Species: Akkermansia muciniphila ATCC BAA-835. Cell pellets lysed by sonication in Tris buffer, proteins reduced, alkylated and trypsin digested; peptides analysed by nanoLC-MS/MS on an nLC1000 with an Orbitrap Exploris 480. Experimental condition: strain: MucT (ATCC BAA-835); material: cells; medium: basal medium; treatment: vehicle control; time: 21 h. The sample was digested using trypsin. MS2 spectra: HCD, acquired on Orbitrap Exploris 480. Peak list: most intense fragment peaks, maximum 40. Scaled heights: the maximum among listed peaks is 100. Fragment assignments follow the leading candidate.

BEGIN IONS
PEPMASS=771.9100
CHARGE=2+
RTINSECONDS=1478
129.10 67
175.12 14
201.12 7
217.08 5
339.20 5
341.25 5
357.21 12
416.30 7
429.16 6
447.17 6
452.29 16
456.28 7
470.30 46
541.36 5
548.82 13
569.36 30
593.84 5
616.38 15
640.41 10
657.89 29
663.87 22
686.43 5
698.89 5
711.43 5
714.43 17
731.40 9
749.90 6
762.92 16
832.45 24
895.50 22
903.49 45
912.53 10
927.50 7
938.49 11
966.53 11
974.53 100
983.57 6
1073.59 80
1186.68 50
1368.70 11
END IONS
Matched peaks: {"175.12": "y1", "217.08": "b2", "429.16": "b4-H2O", "447.17": "b4", "548.82": "y9++", "663.87": "y11++", "686.43": "y5", "895.50": "y7-NH3", "912.53": "y7", "966.53": "y8-NH3", "983.57": "y8", "1368.70": "b12"}
Proposed peptide: SETELAPEERLLR [0.99]
Elemental formula: C65H111N19O24; Theoretical neutral mass: 1541.8049 Da; Precursor mass error: +0.3 ppm; Share of listed intensity explained: 17%; Bonds covered: 6 of 12; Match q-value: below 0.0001; Taxon: Akkermansia muciniphila
Apparently also in the isolation window: DLKLVAATDAERLK, 2+, precursor 771.95. Ions: b3 357.21, y3 416.30, b4 470.30, b5 569.36, y5 616.38, b6 640.41, y6 731.40, y7 832.45, y8 903.49, y9 974.53, y10 1073.59, y11 1186.68